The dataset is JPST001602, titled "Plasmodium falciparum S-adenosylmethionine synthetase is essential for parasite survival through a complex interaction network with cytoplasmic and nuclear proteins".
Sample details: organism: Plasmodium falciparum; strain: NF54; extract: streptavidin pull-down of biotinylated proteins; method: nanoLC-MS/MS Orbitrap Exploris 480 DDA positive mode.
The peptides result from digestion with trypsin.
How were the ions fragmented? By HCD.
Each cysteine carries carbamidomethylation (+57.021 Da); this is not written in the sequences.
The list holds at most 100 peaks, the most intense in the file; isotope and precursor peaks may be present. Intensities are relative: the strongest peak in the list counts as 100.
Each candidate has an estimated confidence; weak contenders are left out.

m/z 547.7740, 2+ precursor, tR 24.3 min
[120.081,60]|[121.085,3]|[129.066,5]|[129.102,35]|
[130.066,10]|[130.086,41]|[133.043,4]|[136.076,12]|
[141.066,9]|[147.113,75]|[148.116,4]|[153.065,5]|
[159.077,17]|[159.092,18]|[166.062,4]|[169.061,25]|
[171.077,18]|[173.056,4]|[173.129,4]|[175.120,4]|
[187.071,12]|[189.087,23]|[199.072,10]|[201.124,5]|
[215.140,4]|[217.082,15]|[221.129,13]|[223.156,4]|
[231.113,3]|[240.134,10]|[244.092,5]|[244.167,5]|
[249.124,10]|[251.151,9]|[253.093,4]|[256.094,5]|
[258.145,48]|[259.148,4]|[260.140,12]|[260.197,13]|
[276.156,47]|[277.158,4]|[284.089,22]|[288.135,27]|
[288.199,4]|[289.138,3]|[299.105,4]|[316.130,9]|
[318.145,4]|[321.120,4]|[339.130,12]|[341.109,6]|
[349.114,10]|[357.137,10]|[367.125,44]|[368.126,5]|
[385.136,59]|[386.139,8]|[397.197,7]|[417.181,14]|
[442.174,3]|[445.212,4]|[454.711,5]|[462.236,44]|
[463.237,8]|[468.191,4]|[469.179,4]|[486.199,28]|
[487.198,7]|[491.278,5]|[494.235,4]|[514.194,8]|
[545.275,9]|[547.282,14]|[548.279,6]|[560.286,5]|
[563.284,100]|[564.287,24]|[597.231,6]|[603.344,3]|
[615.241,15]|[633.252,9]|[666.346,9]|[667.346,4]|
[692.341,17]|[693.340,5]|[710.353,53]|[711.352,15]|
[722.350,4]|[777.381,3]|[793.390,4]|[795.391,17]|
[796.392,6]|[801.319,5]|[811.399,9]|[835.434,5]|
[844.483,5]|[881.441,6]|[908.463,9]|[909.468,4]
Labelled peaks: {"129.102": "y1-H2O", "130.086": "y1-NH3", "136.076": "imm Y", "147.113": "y1", "148.116": "y1 isotope", "159.077": "a2", "169.061": "b2-H2O", "187.071": "b2", "260.197": "y2", "666.346": "y5", "667.346": "y5 isotope", "777.381": "y6-H2O", "795.391": "y6", "796.392": "y6 isotope", "908.463": "y7", "909.468": "y7 isotope"}
Candidates, best first:
* DALEDQYLK (prob. 0.99)
Mods: none
Formula: C48H75N11O18
Monoisotopic mass: 1093.5292 Da
Intensity explained: 21%
Backbone bonds with an ion: 5 of 8
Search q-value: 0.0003
Precursor neutral mass: 1093.533 Da